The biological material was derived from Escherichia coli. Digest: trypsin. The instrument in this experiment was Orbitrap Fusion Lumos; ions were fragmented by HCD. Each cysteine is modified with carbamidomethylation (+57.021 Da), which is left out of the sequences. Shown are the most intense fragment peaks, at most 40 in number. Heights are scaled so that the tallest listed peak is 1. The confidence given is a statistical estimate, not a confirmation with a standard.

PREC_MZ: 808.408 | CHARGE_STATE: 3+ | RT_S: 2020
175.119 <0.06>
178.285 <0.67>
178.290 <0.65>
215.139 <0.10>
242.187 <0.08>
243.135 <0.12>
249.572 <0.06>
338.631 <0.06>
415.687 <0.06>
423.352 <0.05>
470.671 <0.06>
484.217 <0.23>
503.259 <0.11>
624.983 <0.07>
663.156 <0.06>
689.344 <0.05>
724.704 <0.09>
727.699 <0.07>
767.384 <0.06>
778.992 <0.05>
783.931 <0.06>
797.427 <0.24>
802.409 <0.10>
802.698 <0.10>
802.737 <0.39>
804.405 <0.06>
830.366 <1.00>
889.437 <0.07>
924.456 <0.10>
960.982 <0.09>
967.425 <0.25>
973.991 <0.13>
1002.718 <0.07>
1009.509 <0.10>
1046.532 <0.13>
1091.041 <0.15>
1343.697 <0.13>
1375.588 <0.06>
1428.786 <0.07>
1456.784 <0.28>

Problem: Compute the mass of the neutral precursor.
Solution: 2422.202 Da = 3 × (m/z − 1.00728).

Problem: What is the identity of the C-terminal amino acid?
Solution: It is arginine (R).

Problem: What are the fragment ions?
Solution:
| m/z | ion |
|---|---|
| 175.12 | y1 +R |
| 503.26 | y4 +AQE |
| 830.37 | y7 +PDD |
| 415.69 | y7^2 |
| 967.43 | y8 +H |
| 484.22 | y8^2 |
| 689.34 | y12^2 |
| 924.46 | y16^2 |
| 973.99 | y17^2 +V |
| 1009.51 | y18^2 +A |
| 1091.04 | y19^2 +Y |
| 727.70 | y19^3 |
| 243.14 | b2 +EL |
| 1046.53 | b9 |
| 1343.70 | b12 +PVT |
| 1456.78 | b13 +I |
| 797.43 | b14^2 +H |
| 960.98 | b17^2 +PDD |
| 215.14 | a2 |
| 1428.79 | a13 |
| 802.41 | parent-H2O^3 |
| 802.74 | parent-NH3^3 |

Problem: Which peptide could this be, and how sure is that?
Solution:
- ELYAVANREPVTIHPDDAQER (secure)